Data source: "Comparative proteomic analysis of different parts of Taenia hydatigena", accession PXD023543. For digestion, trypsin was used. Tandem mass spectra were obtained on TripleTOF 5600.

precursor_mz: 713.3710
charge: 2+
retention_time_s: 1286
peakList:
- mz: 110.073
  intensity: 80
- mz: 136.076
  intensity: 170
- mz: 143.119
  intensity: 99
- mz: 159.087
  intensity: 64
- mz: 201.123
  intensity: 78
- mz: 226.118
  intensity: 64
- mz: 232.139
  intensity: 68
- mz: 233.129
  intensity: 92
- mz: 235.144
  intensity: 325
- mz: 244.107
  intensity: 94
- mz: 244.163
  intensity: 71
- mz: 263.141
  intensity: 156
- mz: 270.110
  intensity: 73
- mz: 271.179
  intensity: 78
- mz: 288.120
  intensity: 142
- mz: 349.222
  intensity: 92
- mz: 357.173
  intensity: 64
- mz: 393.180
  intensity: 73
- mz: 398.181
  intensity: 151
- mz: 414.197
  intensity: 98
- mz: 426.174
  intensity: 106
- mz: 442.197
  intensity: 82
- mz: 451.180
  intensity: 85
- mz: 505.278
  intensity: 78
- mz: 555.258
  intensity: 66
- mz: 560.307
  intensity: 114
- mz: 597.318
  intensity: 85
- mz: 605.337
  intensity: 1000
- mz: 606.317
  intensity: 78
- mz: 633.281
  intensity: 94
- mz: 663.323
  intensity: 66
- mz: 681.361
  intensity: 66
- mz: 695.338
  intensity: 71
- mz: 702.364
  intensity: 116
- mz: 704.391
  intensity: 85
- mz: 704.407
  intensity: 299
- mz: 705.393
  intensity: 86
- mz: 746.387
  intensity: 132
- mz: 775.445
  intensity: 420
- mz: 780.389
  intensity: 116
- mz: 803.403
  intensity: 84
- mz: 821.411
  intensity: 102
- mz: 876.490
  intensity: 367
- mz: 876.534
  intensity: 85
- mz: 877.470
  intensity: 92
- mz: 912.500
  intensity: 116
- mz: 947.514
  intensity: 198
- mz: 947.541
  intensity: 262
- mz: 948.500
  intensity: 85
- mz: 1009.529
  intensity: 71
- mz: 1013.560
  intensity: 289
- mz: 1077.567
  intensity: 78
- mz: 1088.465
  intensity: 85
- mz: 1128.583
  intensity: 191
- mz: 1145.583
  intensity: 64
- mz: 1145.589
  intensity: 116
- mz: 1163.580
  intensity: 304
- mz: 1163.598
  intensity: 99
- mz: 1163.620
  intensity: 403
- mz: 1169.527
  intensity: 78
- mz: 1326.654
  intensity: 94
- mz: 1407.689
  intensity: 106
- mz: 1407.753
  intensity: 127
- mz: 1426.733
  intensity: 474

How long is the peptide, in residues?
It contains 13 residues.

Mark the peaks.
136.076 (immonium Y) | 232.139 (y(2)) | 235.144 (a(2)) | 263.141 (b(2)) | 270.110 (int SEA-H2O) | 288.120 (int SEA) | 451.180 (int YSEA) | 605.337 (y(5)) | 633.281 (b(6)-H2O) | 704.407 (y(6)) | 775.445 (y(7)) | 803.403 (b(8)-H2O) | 821.411 (b(8)) | 876.490 (y(8)) | 947.541 (y(9)) | 1145.589 (y(11)-H2O) | 1163.598 (y(11)) | 1326.654 (y(12))

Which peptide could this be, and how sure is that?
{"VYSEATAVPYLGR": 0.99}

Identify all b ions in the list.
b2 and b8.

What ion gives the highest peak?
m/z 605.337 is due to y(5), that is, the last 5 residues (PYLGR), charge 1+.